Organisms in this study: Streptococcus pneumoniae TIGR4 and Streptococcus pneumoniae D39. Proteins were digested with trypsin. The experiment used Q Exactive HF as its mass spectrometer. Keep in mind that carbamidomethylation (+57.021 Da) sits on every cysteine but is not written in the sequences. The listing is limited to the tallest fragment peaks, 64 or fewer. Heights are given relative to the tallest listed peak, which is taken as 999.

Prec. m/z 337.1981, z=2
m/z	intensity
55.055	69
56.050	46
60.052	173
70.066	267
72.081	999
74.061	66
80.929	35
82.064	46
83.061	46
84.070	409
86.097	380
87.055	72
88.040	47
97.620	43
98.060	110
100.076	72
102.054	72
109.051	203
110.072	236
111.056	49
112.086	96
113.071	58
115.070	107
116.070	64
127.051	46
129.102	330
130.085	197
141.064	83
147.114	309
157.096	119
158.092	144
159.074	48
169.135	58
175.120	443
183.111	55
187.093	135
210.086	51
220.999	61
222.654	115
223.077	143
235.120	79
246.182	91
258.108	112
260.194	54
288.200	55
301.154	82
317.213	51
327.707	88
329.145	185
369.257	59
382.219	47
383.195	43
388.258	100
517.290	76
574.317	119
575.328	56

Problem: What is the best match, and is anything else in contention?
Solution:
1. VGEAAVK 0.99

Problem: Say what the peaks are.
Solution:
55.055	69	?
56.050	46	?
60.052	173	?
70.066	267	?
72.081	999	imm V
74.061	66	?
80.929	35	?
82.064	46	?
83.061	46	?
84.070	409	?
86.097	380	?
87.055	72	?
88.040	47	?
97.620	43	?
98.060	110	?
100.076	72	?
102.054	72	imm E
109.051	203	?
110.072	236	?
111.056	49	?
112.086	96	?
113.071	58	?
115.070	107	?
116.070	64	?
127.051	46	?
129.102	330	a2+
130.085	197	y1-NH3+
141.064	83	?
147.114	309	y1+
157.096	119	b2+
158.092	144	?
159.074	48	?
169.135	58	?
175.120	443	?
183.111	55	?
187.093	135	?
210.086	51	?
220.999	61	?
222.654	115	?
223.077	143	?
235.120	79	?
246.182	91	y2+
258.108	112	GEA internal
260.194	54	?
288.200	55	?
301.154	82	?
317.213	51	y3+
327.707	88	?
329.145	185	GEAA internal
369.257	59	?
382.219	47	?
383.195	43	?
388.258	100	y4+
517.290	76	y5+
574.317	119	y6+
575.328	56	?

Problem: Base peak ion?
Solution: The peak at m/z 72.081 belongs to imm V, i.e. the immonium ion of valine.

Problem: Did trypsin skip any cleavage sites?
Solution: Count: 0.

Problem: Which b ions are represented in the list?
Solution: b2.

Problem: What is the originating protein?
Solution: UPF0371 protein SPD_0310 (SPD_0310, Q04MC1, Streptococcus pneumoniae), residues 320 to 326.